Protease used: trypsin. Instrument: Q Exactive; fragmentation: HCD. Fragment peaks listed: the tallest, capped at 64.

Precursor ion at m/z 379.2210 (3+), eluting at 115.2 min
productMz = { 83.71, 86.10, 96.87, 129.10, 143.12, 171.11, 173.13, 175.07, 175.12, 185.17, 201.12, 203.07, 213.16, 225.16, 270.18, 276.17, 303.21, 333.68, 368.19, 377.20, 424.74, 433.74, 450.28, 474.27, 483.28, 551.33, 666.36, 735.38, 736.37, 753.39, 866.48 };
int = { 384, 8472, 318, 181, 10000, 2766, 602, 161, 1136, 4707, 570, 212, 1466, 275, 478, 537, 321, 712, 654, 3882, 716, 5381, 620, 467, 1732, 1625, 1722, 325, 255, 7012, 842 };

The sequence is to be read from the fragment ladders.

For precursor m/z 379.2210 and charge 3+: neutral mass 1134.641 Da.

y series, reading in from the C-terminus, initial value water plus a proton (19.018):
y1 175.12: +156.10 = R
y2 303.21: +128.09 = K
y3 450.28: +147.07 = F
y4 551.33: +101.05 = T
y5 666.36: +115.03 = D
y6 753.39: +87.03 = S
y7 866.48: +113.09 = L/I
Last y ion to whole peptide (MH+): 269.17 = a mass that would fit L/I + R

Start at 1.007 (a proton) and follow the b series from the N-terminus:
b2 171.11: +170.10 = a mass that would fit A + V, or G + L/I
b3 270.18: +99.07 = V

What the steps support is (170.10 Da)VLSDTFKR; they leave the rest open. L stands for leucine or isoleucine, which have the same mass.

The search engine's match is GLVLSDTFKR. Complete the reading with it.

The gap of 170.10 is GL, calculated 170.106.
Peptide mass: 1134.640 Da (calculated).

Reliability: 99%
Ion assignments: immonium L/I = 86.10; a2 = 143.12; b2 = 171.11; int(LS-CO) = 173.13; int(SD-CO) = 175.07; y1 = 175.12; int(LV-CO) = 185.17; int(LS) = 201.12; int(SD) = 203.07; int(LV) = 213.16; b3 = 270.18; y4²⁺ = 276.17; y2 = 303.21; y5²⁺ = 333.68; y6-H2O²⁺ = 368.19; y6²⁺ = 377.20; y7-H2O²⁺ = 424.74; y7²⁺ = 433.74; y3 = 450.28; y8-H2O²⁺ = 474.27; y8²⁺ = 483.28; y4 = 551.33; y5 = 666.36; y6-H2O = 735.38; y6-NH3 = 736.37; y6 = 753.39; y7 = 866.48